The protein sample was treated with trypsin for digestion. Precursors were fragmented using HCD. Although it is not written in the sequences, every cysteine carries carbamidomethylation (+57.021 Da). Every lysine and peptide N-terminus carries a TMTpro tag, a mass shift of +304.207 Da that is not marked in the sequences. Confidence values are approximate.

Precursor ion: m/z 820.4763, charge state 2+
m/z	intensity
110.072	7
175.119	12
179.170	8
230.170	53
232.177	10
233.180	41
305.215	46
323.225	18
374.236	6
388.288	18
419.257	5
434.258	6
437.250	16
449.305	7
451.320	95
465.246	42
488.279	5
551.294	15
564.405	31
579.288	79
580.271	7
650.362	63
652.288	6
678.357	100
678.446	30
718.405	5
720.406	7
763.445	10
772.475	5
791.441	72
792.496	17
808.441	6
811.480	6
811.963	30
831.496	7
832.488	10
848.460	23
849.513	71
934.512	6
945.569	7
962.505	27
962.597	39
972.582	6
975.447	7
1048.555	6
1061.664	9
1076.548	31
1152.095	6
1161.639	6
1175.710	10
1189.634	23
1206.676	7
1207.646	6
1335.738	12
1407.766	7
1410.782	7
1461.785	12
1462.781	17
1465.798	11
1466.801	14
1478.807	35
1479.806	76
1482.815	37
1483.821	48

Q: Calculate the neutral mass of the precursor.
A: 1638.938 Da = 2 × (m/z − 1.00728).

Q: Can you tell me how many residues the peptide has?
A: It has 9 residues.

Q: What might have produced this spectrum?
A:
1. CNVLGNNLK, probability 0.99

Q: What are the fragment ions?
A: 305.215 [cleaved tag] | 437.250 [a1] | 451.320 [y1] | 465.246 [b1] | 551.294 [a2] | 564.405 [y2] | 579.288 [b2] | 650.362 [a3] | 678.357 [b3] | 678.446 [y3] | 763.445 [a4] | 791.441 [b4] | 792.496 [y4] | 811.963 [parent-NH3²⁺] | 832.488 [y5-NH3] | 848.460 [b5] | 849.513 [y5] | 934.512 [a6] | 945.569 [y6-NH3] | 962.505 [b6] | 962.597 [y6] | 1048.555 [a7] | 1061.664 [y7] | 1076.548 [b7] | 1161.639 [a8] | 1175.710 [y8] | 1189.634 [b8]